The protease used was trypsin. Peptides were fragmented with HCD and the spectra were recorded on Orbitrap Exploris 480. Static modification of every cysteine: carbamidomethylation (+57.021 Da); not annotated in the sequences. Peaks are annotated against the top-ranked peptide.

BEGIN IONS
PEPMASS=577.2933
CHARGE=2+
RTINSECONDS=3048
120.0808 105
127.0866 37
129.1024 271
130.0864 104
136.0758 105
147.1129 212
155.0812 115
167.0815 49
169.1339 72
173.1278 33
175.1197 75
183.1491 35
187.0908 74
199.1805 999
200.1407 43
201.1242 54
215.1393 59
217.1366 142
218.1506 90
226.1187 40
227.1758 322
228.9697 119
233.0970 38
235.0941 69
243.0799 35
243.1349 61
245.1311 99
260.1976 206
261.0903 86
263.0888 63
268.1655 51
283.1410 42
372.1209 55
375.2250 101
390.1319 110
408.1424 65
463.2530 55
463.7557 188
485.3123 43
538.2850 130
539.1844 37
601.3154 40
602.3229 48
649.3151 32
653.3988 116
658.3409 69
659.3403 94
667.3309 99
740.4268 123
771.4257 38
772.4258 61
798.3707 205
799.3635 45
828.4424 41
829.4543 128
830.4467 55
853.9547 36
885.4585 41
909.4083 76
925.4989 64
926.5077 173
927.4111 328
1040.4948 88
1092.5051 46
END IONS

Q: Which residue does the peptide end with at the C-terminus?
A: It is lysine (K).

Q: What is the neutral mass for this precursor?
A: Subtract 1.00728 from the m/z and multiply the result by 2: 1152.572 Da.

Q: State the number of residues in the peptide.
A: 9 residues in total.

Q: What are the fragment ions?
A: 199.1805 = a(2), 927.4111 = y(7), 227.1758 = b(2), 129.1024 = y(1)-H2O, 147.1129 = y(1), 260.1976 = y(2), 798.3707 = y(6), 538.2850 = y(4), 390.1319 = int. EME, 136.0758 = imm(Y), 130.0864 = y(1)-NH3, 375.2250 = y(3), 667.3309 = y(5), 1040.4948 = y(8), 261.0903 = int. EM, 909.4083 = y(7)-H2O, 408.1424 = int. EYD, 243.1349 = int. LE, 215.1393 = int. LE-CO, 372.1209 = int. EME-H2O, 233.0970 = int. EM-CO, 539.1844 = int. MEYD, 243.0799 = int. EM-H2O, 649.3151 = y(5)-H2O

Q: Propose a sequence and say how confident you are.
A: LLEMEYDLK
Posterior probability: 0.99

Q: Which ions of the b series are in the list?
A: b2.

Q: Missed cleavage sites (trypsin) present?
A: There are none.

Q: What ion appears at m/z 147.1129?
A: At m/z 147.1129 the ion is y(1), which denotes the last residue (K), charge 1+.

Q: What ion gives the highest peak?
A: Ion a(2) is the peak at m/z 199.1805: the first 2 residues (LL), charge 1+, minus CO.